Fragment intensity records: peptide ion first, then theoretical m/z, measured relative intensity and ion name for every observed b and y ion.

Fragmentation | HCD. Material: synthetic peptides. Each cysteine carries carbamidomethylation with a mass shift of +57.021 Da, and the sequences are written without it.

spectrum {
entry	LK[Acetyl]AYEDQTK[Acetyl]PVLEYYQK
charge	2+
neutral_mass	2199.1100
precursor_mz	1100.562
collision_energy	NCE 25
mass  Abundance  assignment
284.197  32  b2
355.234  32  b3
438.235  13  y3
518.297  12  b4
601.298  20  y4
647.340  7  b5
730.341  13  y5
762.367  7  b6
843.425  18  y6
890.425  8  b7
958.967  3  y15 2+
991.473  11  b8
1039.546  100  y8
1161.579  24  b9
1209.651  19  y9
1310.699  18  y10
1357.700  6  b11
1438.758  9  y11
1470.784  4  b12
1553.785  14  y12
1682.827  8  y13
1845.891  8  y14
1916.928  8  y15
}

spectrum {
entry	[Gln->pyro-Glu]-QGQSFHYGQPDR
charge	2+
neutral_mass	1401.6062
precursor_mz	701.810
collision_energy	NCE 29
mass  Abundance  assignment
175.119  42  y1
290.146  3  y2
297.119  26  b3
384.151  23  b4
387.199  63  y3
436.704  48  y7 2+
510.238  14  y8 2+
515.257  11  y4
531.220  2  b5
553.754  14  y9 2+
572.279  87  y5
617.784  3  y10 2+
668.279  63  b6
735.342  100  y6
831.342  25  b7
872.401  57  y7
888.363  10  b8
1016.422  28  b9
1019.469  10  y8
1106.501  5  y9
1228.502  11  b11
}

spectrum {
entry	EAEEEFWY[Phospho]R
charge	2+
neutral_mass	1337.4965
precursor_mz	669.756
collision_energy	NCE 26
mass  Abundance  assignment
175.119  16  y1
201.087  17  b2
330.130  13  b3
376.152  3  y4 2+
418.149  46  y2
459.172  4  b4
588.215  4  b5
604.228  88  y3
605.234  11  y8 2+
751.296  100  y4
880.339  45  y5
1009.382  31  y6
1138.424  17  y7
}